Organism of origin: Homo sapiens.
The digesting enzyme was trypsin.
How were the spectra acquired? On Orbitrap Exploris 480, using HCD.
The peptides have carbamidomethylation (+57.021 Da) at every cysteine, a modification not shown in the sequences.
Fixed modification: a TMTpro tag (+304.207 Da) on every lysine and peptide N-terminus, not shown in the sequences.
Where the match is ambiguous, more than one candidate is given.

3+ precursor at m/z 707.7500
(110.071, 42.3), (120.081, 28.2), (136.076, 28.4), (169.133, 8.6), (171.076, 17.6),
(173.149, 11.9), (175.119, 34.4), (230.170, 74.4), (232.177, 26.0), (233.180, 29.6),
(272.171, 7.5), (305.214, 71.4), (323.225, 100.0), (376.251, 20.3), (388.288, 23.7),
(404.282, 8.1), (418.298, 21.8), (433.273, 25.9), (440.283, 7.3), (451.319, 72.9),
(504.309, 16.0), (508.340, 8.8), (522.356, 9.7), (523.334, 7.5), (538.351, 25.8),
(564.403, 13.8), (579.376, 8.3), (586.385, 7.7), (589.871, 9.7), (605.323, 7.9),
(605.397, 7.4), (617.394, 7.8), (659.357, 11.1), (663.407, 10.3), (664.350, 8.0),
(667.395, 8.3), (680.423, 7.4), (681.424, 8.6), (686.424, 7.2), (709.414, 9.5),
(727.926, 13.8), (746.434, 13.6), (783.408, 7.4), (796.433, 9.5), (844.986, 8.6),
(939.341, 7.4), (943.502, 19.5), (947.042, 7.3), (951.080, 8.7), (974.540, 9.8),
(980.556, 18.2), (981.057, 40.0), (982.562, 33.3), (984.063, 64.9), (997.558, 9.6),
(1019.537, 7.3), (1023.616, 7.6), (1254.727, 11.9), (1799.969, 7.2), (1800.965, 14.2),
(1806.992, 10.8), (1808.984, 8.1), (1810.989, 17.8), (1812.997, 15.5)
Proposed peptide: QALEKFEESK
Confidence: near certain
PTMs: only the fixed ones | Formula: C77[13C]21H160N16[15N]6O28 | Precursor error: -0.8 ppm | Cleavages seen: 9 of 9 | Protein: Endophilin-A2 (SH3GL1, Q99961) | Location: 185-194 | Neutral mass: 2120.228 Da | Order not shown by the fragments: none
Fragment matches: 120.081 immonium F, 305.214 intact tag, 433.273 b(1), 451.319 y(1), 504.309 b(2), 538.351 y(2), 589.871 b(5)²⁺, 617.394 b(3), 663.407 b(6)²⁺, 667.395 y(3), 709.414 internal-EKF, 727.926 b(7)²⁺, 746.434 b(4), 796.433 y(4), 844.986 y(9)²⁺, 943.502 y(5)